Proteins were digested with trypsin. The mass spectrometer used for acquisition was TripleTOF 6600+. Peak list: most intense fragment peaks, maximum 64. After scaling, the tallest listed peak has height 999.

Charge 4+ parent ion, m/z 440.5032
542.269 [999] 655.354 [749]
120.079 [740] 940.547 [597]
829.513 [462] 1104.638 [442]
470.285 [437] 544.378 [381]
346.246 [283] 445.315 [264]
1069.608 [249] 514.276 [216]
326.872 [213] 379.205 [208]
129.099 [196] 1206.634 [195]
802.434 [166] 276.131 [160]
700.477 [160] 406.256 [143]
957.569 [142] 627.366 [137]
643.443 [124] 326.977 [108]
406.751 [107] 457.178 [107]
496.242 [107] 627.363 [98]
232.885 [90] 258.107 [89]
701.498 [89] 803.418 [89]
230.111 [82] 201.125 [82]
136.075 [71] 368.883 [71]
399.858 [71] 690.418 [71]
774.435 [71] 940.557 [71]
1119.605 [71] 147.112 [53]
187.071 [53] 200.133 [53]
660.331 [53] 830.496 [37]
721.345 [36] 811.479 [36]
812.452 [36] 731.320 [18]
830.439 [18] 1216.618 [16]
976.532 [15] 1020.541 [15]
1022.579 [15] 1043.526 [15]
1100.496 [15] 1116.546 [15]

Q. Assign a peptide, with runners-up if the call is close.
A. IHQYLFQEGVVVAKK
ID confidence: very strong

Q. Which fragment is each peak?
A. immonium F = 120.079 | immonium Y = 136.075 | y1 = 147.112 | int. EG = 187.071 | int. QE-CO = 230.111 | int. QE = 258.107 | int. FQ = 276.131 | y3 = 346.246 | y10+++ = 368.883 | b3 = 379.205 | y8-H2O++ = 406.256 | y8-NH3++ = 406.751 | y4 = 445.315 | y9-H2O++ = 470.285 | a4 = 514.276 | b4 = 542.269 | y5 = 544.378 | a5 = 627.363 | y6 = 643.443 | b5 = 655.354 | y7 = 700.477 | b6 = 802.434 | y8 = 829.513 | y9-NH3 = 940.547 | y9 = 957.569 | y10 = 1104.638 | b9 = 1116.546

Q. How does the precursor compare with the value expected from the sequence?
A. Theoretical m/z 440.5030; mass error +0.5 ppm.

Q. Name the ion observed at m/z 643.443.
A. The peak at m/z 643.443 comes from y6, that is, the last 6 residues (VVVAKK), charge 1+.

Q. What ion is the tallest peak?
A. m/z 542.269 represents b4, namely the first 4 residues (IHQY), charge 1+.